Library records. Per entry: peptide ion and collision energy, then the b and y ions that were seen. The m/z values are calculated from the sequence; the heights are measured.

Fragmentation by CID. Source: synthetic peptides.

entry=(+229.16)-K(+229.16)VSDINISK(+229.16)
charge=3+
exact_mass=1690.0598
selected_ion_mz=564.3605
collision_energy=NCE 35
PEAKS
(294.2177,3) (b_1 2+)
(343.7519,4) (b_2 2+)
(376.2757,11) (y_1)
(387.2679,6) (b_3 2+)
(402.2631,1) (y_5 2+)
(444.7814,100) (b_4 2+)
(459.7765,1) (y_6 2+)
(463.3078,33) (y_2)
(501.3234,10) (b_5 2+)
(503.2925,2) (y_7 2+)
(552.8267,7) (y_8 2+)
(558.3448,29) (b_6 2+)
(576.3918,11) (y_3)
(587.4281,2) (b_1)
(614.8869,22) (b_7 2+)
(658.4030,8) (b_8 2+)
(686.4965,1) (b_2)
(690.4348,14) (y_4)
(773.5286,1) (b_3)
(803.5188,27) (y_5)
(888.5555,4) (b_4)
(918.5458,2) (y_6)
(1001.6395,1) (b_5)
(1005.5778,1) (y_7)
(1104.6462,1) (y_8)
(1115.6825,1) (b_6)

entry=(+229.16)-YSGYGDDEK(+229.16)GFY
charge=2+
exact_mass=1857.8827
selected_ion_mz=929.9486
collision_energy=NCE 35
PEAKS
(393.2336,9) (b_1)
(480.2656,8) (b_2)
(537.2870,7) (b_3)
(661.8087,26) (y_9 2+)
(690.3195,1) (y_10 2+)
(700.3503,9) (b_4)
(733.8355,4) (y_11 2+)
(737.3668,26) (b_9 2+)
(743.4290,45) (y_4)
(757.3718,6) (b_5)
(765.8774,17) (b_10 2+)
(839.4117,43) (b_11 2+)
(872.4716,99) (y_5)
(987.4985,100) (y_6)
(1102.5254,4) (y_7)
(1116.4683,16) (b_8)
(1159.5469,15) (y_8)
(1322.6102,5) (y_9)
(1379.6317,9) (y_10)
(1466.6637,17) (y_11)

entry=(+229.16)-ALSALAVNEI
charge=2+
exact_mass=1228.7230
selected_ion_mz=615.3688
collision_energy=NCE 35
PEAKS
(261.1445,3) (y_2)
(301.2073,3) (b_1)
(375.1874,44) (y_3)
(414.2914,5) (b_2)
(474.2558,14) (y_4)
(501.3234,2) (b_3)
(545.2930,14) (y_5)
(572.3605,10) (b_4)
(658.3770,5) (y_6)
(685.4446,25) (b_5)
(756.4817,48) (b_6)
(816.4462,2) (y_8)
(855.5501,100) (b_7)
(969.5930,14) (b_8)